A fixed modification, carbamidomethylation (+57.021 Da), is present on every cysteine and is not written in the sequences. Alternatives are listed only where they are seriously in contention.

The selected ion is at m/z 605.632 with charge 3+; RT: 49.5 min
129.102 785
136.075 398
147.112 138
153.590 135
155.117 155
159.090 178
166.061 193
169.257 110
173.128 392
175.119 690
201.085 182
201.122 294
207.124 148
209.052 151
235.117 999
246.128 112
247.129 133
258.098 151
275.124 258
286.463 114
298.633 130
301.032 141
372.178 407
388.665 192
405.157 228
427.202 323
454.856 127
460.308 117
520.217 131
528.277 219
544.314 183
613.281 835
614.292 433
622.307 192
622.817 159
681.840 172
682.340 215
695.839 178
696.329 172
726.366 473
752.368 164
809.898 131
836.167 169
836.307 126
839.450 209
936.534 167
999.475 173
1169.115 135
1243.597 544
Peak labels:
175.12 y1+ +R
427.20 y3+ +HD
613.28 y4+ +W
726.37 y5+ +I
839.45 y6+ +I
999.48 y7+ +C
1243.60 y9+ +PF
622.31 y9++
201.12 b2+ +LS
298.63 y4-NH3++
173.13 a2+
372.18 int. PHH
405.16 int. PFC
159.09 W immonium
Proposed sequence: LSPHHPFCIIWHDR
ID confidence: secure, 99%
Modifications: only the fixed ones
Elemental formula: C84H119N25O19S
Monoisotopic mass: 1813.8835 Da
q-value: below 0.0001
Protein's organism: Nitrospira moscoviensis

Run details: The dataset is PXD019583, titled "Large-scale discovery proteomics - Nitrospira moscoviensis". In terms of species, the sample is from Nitrospira moscoviensis. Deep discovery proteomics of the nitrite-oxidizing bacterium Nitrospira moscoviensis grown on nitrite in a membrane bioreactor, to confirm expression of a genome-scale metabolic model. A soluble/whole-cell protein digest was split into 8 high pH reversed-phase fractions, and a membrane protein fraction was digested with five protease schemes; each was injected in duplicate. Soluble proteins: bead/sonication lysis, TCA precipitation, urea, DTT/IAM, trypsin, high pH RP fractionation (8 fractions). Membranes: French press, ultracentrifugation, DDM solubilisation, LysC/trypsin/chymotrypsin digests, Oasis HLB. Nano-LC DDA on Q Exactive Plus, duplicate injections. Conditions of this sample: run type: fraction series; strain: M-1; genome: NZ_CP011801.1; material: cells; medium: NOB mineral salts medium with nitrite; setting: membrane bioreactor, steady state; extract: soluble protein fraction, high pH reversed-phase fractionated; fraction: high pH fraction 8. Digested with trypsin.